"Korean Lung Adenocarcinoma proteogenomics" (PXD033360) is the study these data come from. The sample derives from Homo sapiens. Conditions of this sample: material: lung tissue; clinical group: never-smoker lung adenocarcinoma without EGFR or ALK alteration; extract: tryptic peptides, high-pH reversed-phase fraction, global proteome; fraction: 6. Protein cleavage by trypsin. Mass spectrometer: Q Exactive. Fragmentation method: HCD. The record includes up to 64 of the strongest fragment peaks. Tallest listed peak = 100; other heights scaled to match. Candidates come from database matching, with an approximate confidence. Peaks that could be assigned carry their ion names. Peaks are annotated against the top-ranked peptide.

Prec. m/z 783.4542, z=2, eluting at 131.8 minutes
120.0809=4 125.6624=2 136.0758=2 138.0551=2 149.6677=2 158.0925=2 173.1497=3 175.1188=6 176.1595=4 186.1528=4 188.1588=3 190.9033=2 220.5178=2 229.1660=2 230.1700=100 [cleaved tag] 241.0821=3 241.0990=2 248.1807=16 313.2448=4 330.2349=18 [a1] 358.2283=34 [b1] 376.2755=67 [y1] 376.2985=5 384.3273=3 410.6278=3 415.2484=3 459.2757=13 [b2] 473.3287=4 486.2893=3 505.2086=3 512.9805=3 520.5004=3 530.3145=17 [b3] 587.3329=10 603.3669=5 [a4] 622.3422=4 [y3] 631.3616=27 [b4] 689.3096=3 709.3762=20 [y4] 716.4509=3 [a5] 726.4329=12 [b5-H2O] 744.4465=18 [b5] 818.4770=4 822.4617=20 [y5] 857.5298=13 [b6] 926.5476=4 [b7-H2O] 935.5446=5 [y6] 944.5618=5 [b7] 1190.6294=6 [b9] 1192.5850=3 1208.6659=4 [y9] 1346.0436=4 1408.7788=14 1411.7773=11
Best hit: [TMT6plex]-QTATILSMDK[TMT6plex]
Reliability: 99%
Next best: none found
Modifications: a TMT 6/10/11-plex tag on the N-terminus and a TMT 6/10/11-plex tag on K10
Formula: C62[13C]8H122N14[15N]2O21S
Backbone bonds with an ion: 8 of 9
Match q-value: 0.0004
Neutral mass: 1564.894 Da
Order taken from the database: M8-D9